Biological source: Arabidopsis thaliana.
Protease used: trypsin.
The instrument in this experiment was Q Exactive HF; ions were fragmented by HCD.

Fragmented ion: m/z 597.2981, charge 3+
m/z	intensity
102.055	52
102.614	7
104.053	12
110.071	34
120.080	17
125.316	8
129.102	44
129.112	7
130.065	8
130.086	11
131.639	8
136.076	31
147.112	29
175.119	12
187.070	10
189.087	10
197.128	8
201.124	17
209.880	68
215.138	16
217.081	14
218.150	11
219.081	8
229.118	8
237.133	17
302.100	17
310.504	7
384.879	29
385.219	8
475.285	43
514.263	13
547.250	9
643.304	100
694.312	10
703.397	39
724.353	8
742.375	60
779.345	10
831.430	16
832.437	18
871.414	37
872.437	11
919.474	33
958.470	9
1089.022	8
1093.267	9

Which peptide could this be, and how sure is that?
RVEEEVESEDITNLK (confident)

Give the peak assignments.
- 102.06: Imm-E
- 120.08: b2-NH3++
- 129.10: y1-H2O
- 129.11: a1
- 130.09: y1-NH3
- 147.11: y1
- 189.09: internal ES-CO
- 197.13: internal IT-H2O
- 201.12: internal VE-CO
- 215.14: internal IT
- 217.08: internal ES
- 229.12: internal VE
- 385.22: b3
- 475.29: y4
- 514.26: b4
- 643.30: b5
- 703.40: y6
- 724.35: b6-H2O
- 742.38: b6
- 832.44: y7
- 871.41: b7
- 919.47: y8

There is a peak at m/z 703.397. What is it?
The ion y6 gives the peak at m/z 703.397; it corresponds to the last 6 residues (DITNLK), charge 1+.